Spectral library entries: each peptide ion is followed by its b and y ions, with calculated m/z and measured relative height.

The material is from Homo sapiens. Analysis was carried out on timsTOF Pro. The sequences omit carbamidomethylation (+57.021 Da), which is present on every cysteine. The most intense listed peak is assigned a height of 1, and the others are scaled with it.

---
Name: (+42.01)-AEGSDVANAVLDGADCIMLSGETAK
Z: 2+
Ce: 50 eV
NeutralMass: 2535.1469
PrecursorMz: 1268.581
mz: [319.198,387.151,448.240,502.178,505.262,592.294,601.246,672.284,705.378,786.326,836.418,857.364,949.502,956.432,1069.516,1109.533,1184.543,1224.560,1241.564,1295.597,1312.602,1352.618,1467.645,1580.729]
intensity: [1.00,0.33,0.22,0.42,0.38,0.65,0.83,0.61,0.50,0.37,0.45,0.65,0.07,0.25,0.17,0.45,0.17,0.28,0.19,0.14,0.07,0.41,0.19,0.15]
annotation: ["y_3+","b_4+","y_4+","b_5+","y_5+","y_6+","b_6+","b_7+","y_7+","b_8+","y_8+","b_9+","y_9+","b_10+","b_11+","y_10+","b_12+","y_11+","b_13+","y_12+","b_14+","y_13+","y_14+","y_15+"]

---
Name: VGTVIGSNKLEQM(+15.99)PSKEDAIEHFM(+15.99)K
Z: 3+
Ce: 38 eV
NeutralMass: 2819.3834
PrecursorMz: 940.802
mz: [258.145,294.148,357.213,441.217,470.297,578.276,613.841,614.351,632.306,687.358,707.318,724.348,891.439,965.483,1098.615,1122.065,1147.543,1176.054,1190.594,1232.596,1264.129]
intensity: [0.78,0.83,0.77,0.85,0.71,0.68,0.32,0.59,0.71,0.97,0.50,0.55,0.54,0.56,0.32,0.82,1.00,0.87,0.63,0.88,0.56]
annotation: ["b_3+","y_2+","b_4+","y_3+","b_5+","y_4+","b_12++","b_7+","y_10++","b_13++","y_5+","y_12++","y_7+","b_18++","b_11+","b_21++","y_19++","y_20++","b_22++","y_21++","b_23++"]

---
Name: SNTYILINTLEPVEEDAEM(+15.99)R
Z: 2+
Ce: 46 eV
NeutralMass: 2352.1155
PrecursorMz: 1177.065
mz: [303.130,451.197,466.193,522.234,579.277,637.261,692.361,766.304,805.445,895.346,919.488,994.415,1020.536,1091.467,1133.620,1220.510,1262.663,1333.594,1359.715,1434.642,1458.784,1548.685]
intensity: [0.20,0.53,0.72,0.53,1.00,0.53,0.53,0.42,0.72,0.16,0.31,0.22,0.18,0.86,0.13,0.24,0.62,0.26,0.08,0.13,0.14,0.25]
annotation: ["b_3+","y_3+","b_4+","y_4+","b_5+","y_5+","b_6+","y_6+","b_7+","y_7+","b_8+","y_8+","b_9+","y_9+","b_10+","y_10+","b_11+","y_11+","b_12+","y_12+","b_13+","y_13+"]

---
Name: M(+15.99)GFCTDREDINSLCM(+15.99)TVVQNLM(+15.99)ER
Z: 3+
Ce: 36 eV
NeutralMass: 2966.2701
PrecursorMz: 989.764
mz: [304.162,352.133,451.197,453.229,502.763,564.281,564.708,621.250,626.805,678.324,706.820,721.787,728.238,763.362,778.329,806.383,806.878,858.345,863.900,884.339,905.451,931.862,982.386,1004.519,1031.921,1081.455,1105.567,1128.408,1145.484,1241.493,1252.602,1259.047,1308.580,1355.536,1412.633,1442.568,1555.652]
intensity: [0.29,0.36,0.42,0.66,0.32,0.57,0.42,0.32,0.40,0.48,0.45,0.40,0.23,0.24,0.58,1.00,0.29,0.35,0.16,0.07,0.77,0.51,0.32,0.35,0.52,0.43,0.31,0.07,0.33,0.06,0.29,0.22,0.20,0.06,0.15,0.40,0.07]
annotation: ["y_2+","b_3+","y_3+","y_7++","y_8++","y_4+","b_9++","b_10++","y_10++","y_5+","y_11++","b_12++","b_6+","y_12++","b_13++","y_6+","y_13++","b_14++","y_14++","b_7+","y_7+","b_15++","b_16++","y_8+","b_17++","b_18++","y_9+","b_9+","b_19++","b_10+","y_10+","b_21++","y_21++","b_11+","y_11+","b_12+","b_13+"]

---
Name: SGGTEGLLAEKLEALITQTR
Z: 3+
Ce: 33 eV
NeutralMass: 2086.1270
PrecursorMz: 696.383
mz: [202.082,276.167,303.130,404.225,432.173,489.194,505.273,522.806,578.814,586.854,602.278,618.357,643.335,651.375,678.854,686.893,715.362,731.441,743.435,786.399,799.977,802.478,828.488,842.462,893.009,915.442,931.521,943.533,972.044,1000.555,1043.537,1044.605,1156.621,1172.700,1285.663,1356.701,1469.785]
intensity: [0.24,0.12,0.23,0.26,0.41,0.26,1.00,0.42,0.28,0.22,0.25,0.88,0.29,0.14,0.29,0.75,0.23,0.25,0.81,0.18,0.37,0.83,0.63,0.10,0.59,0.16,0.50,0.10,0.25,0.09,0.11,0.35,0.12,0.15,0.16,0.10,0.11]
annotation: ["b_3+","y_2+","b_4+","y_3+","b_5+","b_6+","y_4+","y_9++","b_12++","y_10++","b_7+","y_5+","b_13++","y_11++","b_14++","y_12++","b_8+","y_6+","y_13++","b_9+","y_14++","y_7+","y_15++","b_17++","y_16++","b_10+","y_8+","y_17++","y_18++","y_19++","b_11+","y_9+","b_12+","y_10+","b_13+","b_14+","b_15+"]

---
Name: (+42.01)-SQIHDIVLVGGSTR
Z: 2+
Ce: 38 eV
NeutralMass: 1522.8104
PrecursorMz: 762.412
mz: [258.108,420.220,477.242,508.251,576.310,623.278,689.394,736.362,788.462,835.431,901.547,948.515,1016.573,1047.583,1104.605,1153.632,1266.716,1394.775]
intensity: [0.93,0.73,0.82,1.00,0.73,0.34,0.93,0.89,0.55,0.82,0.55,0.82,0.55,0.15,0.42,0.34,0.37,0.56]
annotation: ["b_2+","y_4+","y_5+","b_4+","y_6+","b_5+","y_7+","b_6+","y_8+","b_7+","y_9+","b_8+","y_10+","b_9+","b_10+","y_11+","y_12+","y_13+"]

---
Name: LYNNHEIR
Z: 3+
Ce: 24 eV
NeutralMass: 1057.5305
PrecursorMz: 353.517
mz: [277.656,288.203,391.198,417.246,505.241,554.305,668.347,782.390]
intensity: [0.87,1.00,0.17,0.40,0.15,0.38,0.18,0.16]
annotation: ["y_4++","y_2+","b_3+","y_3+","b_4+","y_4+","y_5+","y_6+"]

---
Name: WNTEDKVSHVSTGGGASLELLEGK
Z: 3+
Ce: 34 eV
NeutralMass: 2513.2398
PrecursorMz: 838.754
mz: [204.134,301.130,333.177,402.177,444.755,446.261,480.274,531.220,549.254,559.345,565.806,598.788,642.304,646.247,688.388,692.828,709.380,721.339,749.850,774.342,777.910,778.360,801.472,813.879,821.426,857.395,870.960,873.410,888.504,913.937,935.007,959.541,960.442,978.458,992.521,1016.562,1035.000,1057.042,1073.584,1091.542,1097.501,1107.566,1130.605,1156.064,1164.588,1184.574,1231.653,1318.685,1626.751]
intensity: [0.32,0.40,0.31,0.27,0.26,0.33,0.14,0.28,0.63,0.34,0.41,1.00,0.95,0.40,0.33,0.12,0.55,0.28,0.35,0.13,0.28,0.35,0.18,0.20,0.41,0.18,0.13,0.12,0.07,0.36,0.51,0.24,0.05,0.22,0.55,0.36,0.19,0.22,0.18,0.07,0.11,0.21,0.32,0.05,0.17,0.20,0.07,0.25,0.27]
annotation: ["y_2+","b_2+","y_3+","b_3+","y_8++","y_4+","y_9++","b_4+","b_9++","y_5+","y_12++","b_10++","b_11++","b_5+","y_6+","b_12++","y_15++","b_13++","b_14++","b_6+","y_16++","b_15++","y_7+","b_16++","y_17++","b_17++","y_18++","b_7+","y_8+","b_18++","y_19++","y_9+","b_8+","b_19++","y_20++","y_10+","b_20++","y_21++","y_11+","b_21++","b_9+","y_22++","y_12+","b_22++","y_23++","b_23++","y_13+","y_14+","b_16+"]

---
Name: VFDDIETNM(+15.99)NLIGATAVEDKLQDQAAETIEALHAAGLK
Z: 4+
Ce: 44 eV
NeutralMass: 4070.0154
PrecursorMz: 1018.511
mz: [247.144,260.197,388.255,455.261,477.198,590.282,596.352,662.367,709.436,719.325,820.372,909.515,934.415,940.000,1022.599,1061.561,1081.451,1123.647,1175.616,1252.690,1297.177,1308.578,1323.727,1325.688,1374.655,1382.230,1421.662,1495.793]
intensity: [0.50,0.13,0.30,0.37,0.78,0.33,0.61,0.68,0.57,0.68,0.95,0.63,0.30,0.39,0.57,0.58,0.38,0.49,0.26,0.34,0.13,0.91,0.13,1.00,0.58,0.49,0.43,0.55]
annotation: ["b_2+","y_2+","y_4+","y_9++","b_4+","b_5+","y_6+","y_13++","y_7+","b_6+","b_7+","y_9+","b_8+","y_18++","y_10+","y_20++","b_9+","y_11+","y_22++","y_12+","y_25++","b_11+","y_13+","y_26++","b_25++","y_27++","b_12+","y_29++"]

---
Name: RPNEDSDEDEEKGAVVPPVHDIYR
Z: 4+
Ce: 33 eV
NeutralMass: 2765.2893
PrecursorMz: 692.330
mz: [338.182,451.266,498.767,566.293,612.274,703.352,722.795,751.305,786.824,802.421,814.333,836.358,885.892,899.473,943.375,982.945,996.526,1032.479]
intensity: [0.25,0.41,1.00,0.55,0.58,0.50,0.71,0.26,0.07,0.20,0.18,0.33,0.41,0.27,0.22,0.59,0.27,0.38]
annotation: ["y_2+","y_3+","y_8++","y_4+","b_5+","y_5+","b_12++","b_13++","b_14++","y_6+","b_7+","b_15++","b_16++","y_7+","b_8+","b_18++","y_8+","b_19++"]

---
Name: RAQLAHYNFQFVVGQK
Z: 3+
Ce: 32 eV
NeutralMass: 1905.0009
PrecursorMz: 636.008
mz: [332.193,339.203,356.204,420.727,469.288,477.749,540.325,551.283,615.312,615.319,677.384,677.398,688.847,738.381,787.915,805.457,952.525,1066.568]
intensity: [0.47,0.60,0.11,1.00,0.34,0.61,0.24,0.75,0.75,0.57,0.25,0.47,0.50,0.22,0.66,0.58,0.22,0.72]
annotation: ["y_3+","y_6++","b_3+","b_7++","b_4+","b_8++","b_5+","b_9++","b_10++","y_10++","b_6+","y_6+","b_11++","b_12++","b_13++","y_7+","y_8+","y_9+"]